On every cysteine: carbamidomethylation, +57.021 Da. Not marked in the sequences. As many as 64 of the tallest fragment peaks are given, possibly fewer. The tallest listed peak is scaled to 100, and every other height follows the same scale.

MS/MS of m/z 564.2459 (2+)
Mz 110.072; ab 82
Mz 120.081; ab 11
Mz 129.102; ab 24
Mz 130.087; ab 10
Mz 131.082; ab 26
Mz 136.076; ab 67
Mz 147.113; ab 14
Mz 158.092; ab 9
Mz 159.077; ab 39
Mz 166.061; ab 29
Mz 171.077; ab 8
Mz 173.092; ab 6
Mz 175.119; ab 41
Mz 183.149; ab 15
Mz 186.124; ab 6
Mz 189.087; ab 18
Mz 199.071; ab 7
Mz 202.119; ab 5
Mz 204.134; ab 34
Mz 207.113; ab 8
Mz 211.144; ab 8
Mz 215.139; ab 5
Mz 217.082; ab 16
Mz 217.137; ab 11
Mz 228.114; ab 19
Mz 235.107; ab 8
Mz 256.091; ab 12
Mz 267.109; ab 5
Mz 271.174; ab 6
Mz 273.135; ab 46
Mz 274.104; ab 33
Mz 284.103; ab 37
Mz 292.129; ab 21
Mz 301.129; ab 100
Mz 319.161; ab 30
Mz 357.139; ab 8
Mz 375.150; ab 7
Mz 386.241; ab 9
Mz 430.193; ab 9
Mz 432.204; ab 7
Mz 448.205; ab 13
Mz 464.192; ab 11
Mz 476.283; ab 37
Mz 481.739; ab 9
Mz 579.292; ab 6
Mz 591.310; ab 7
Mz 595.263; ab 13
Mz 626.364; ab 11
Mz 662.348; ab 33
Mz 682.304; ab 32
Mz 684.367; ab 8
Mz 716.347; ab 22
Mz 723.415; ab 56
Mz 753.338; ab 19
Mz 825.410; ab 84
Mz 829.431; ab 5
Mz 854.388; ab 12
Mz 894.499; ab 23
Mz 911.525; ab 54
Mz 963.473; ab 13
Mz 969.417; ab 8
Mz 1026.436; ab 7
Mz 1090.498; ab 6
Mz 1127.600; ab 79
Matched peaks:
ion	m/z
y1 +K	147.113
y2 +G	204.134
y3 +D	319.161
y4 +E	448.205
y6 +SF	682.304
y7 +A	753.338
y8 +T	854.388
y9 +D	969.417
y10 +G	1026.436
b2 +TG	159.077
b3 +D	274.104
b4 +T	375.150
y1-18	129.102
y1-17	130.087
y2-18	186.124
y4-18	430.193
b3-18	256.091
b4-18	357.139
a2	131.082
Imm-F	120.081
First choice: TGDTASFEDGK (0.99)
Mods: none
Calculated mass: 1126.4778 Da
Precursor mass error: -0.5 ppm
Share of listed intensity explained: 25%
Bonds covered: 9 of 10
From protein: Malonate--CoA ligase ACSF3, mitochondrial (LOC118277378, A0A9R0DG07)
Protein's organism: Spodoptera frugiperda
Observed mass: 1126.477 Da

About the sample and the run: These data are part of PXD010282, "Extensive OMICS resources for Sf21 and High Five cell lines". The study covers Spodoptera frugiperda and Trichoplusia ni. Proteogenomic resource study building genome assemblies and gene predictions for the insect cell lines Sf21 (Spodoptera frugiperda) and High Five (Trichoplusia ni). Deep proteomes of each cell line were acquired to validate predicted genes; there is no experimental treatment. Experimental condition: strain: Sf21; material: cells; extract: tryptic peptides, high pH reversed-phase prefractionated; method: MaxQuant Andromeda peak list, HCD FTMS. Proteins were proteolysed with trypsin. The peak lists were processed by MaxQuant, which moves fragments of known charge to their 1+ m/z.